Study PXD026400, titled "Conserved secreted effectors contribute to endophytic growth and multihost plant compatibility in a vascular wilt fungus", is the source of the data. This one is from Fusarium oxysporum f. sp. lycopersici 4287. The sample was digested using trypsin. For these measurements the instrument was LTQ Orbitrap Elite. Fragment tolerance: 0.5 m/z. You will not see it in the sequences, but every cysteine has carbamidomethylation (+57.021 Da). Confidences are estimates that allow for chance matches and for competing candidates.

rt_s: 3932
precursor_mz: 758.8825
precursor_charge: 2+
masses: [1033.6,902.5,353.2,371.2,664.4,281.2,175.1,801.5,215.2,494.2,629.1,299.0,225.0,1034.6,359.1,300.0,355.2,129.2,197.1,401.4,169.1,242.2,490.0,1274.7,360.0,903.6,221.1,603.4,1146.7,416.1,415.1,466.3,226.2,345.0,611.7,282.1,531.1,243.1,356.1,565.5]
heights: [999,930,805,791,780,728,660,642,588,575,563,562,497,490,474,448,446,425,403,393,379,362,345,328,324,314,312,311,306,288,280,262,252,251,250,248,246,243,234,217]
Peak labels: [(175.1, "y1"), (494.2, "y4"), (664.4, "y6"), (801.5, "y7"), (401.4, "y7 2+"), (902.5, "y8"), (1033.6, "y9"), (1146.7, "y10"), (1274.7, "y11"), (371.2, "b3"), (353.2, "b3-H2O"), (466.3, "b4-H2O"), (215.2, "a2"), (903.6, "y8 13C"), (1034.6, "y9 13C")]
Best match: ELQIMTHGIGFDR (very strong, 99%)
Mass error: +0.0 ppm | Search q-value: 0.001 | Source protein: AB hydrolase-1 domain-containing protein (FOXG_02468, A0A0J9UF20) | Organism: Fusarium oxysporum